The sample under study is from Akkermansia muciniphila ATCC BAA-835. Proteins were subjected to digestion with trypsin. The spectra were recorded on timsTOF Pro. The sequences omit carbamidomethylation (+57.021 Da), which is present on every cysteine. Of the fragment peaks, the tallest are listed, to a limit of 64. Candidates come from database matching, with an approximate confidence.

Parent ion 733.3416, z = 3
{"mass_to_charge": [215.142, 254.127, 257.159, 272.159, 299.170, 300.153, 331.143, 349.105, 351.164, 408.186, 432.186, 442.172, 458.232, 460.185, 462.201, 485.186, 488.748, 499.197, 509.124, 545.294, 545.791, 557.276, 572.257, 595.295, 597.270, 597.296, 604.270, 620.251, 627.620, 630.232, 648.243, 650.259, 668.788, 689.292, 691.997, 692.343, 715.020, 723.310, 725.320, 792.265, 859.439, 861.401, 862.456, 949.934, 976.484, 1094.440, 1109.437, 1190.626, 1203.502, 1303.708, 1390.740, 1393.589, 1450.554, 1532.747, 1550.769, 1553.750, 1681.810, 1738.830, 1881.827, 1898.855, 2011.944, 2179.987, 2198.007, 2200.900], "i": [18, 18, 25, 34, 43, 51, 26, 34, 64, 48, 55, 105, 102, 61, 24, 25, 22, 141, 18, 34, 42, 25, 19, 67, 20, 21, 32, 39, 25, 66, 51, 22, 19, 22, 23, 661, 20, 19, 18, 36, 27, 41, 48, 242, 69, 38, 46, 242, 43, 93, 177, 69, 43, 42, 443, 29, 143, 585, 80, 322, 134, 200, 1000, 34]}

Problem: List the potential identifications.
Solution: EGICGMCSLTINGIPHGPER (99%)

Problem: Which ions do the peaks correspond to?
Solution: parent = 2198.007, y6 = 692.343, y16 = 1738.830, y14 = 1550.769, y17 = 1898.855, y11 = 1190.626, y17^2 = 949.934, y13 = 1390.740, y15 = 1681.810, b5-H2O = 499.197, y18 = 2011.944, b4-H2O = 442.172, y4 = 458.232, y12 = 1303.708, y17-NH3 = 1881.827, y9 = 976.484, b13 = 1393.589, y5 = 595.295, b6-H2O = 630.232, b4 = 460.185, b3 = 300.153, b6 = 648.243, y8 = 862.456, b10 = 1109.437, y10^2 isotope = 545.791, y14-H2O = 1532.747, y16-NH3^2 = 861.401, a6 = 620.251, a3 = 272.159, y10^2 = 545.294, internal-GIC = 331.143, internal-CSLT = 462.201, y9^2 = 488.748